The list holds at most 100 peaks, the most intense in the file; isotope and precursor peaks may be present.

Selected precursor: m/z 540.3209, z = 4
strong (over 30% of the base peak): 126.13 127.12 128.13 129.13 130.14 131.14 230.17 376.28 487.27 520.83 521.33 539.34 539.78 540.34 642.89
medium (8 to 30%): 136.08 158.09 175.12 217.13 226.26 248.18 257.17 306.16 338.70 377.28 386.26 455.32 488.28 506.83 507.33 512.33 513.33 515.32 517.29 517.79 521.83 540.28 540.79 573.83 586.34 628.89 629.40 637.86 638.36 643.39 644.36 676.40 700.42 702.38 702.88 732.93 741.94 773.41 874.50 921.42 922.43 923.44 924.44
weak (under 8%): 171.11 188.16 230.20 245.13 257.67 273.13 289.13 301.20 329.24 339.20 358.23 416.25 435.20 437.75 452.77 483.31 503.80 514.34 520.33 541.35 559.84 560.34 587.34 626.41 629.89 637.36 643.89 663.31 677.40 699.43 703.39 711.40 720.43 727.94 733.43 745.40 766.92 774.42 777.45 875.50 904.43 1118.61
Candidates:
1. [TMT6plex]-AGEVPK[TMT6plex]PFPTHYK[TMT6plex], probability 75%
2. [TMT6plex]-AGEVPK[TMT6plex]PFPTYHK[TMT6plex], probability 20%
These differ by one swap of neighbours.
Observed mass: 2157.254 Da
Ion assignments (top candidate): 520.83: b6 2+, 230.17: tag ion, 376.28: y1, 129.13: reporter ion, 128.13: reporter ion, 126.13: reporter ion, 130.14: reporter ion, 127.12: reporter ion, 131.14: reporter ion, 521.33: y2-H2O, 642.89: b8 2+, 487.27: b3, 586.34: b4, 338.70: y3 2+, 676.40: y3, 643.39: b8 2+ isotope, 741.94: b10 2+, 874.50: y5, 377.28: y1 isotope, 488.28: b3 isotope, 732.93: b10-H2O 2+, 136.08: immonium Y, 677.40: y3 isotope, 437.75: y5 2+, 733.43: b10-H2O 2+ isotope, 777.45: y4, 1118.61: y7, 875.50: y5 isotope, 301.20: b1, 587.34: b4 isotope, 643.89: b8 2+ 2nd isotope, 339.20: y3 2+ isotope, 358.23: b2, 699.43: int(PK[TMT6plex]PF)

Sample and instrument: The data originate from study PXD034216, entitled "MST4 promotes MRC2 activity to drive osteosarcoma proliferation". The material is from Homo sapiens. Sample conditions: strain: SaOS-2; material: osteosarcoma cells; tmt mix: MST4 overexpression and empty vector control, three replicates each. Digestion was done with trypsin. Instrument and fragmentation method: Orbitrap Fusion, HCD.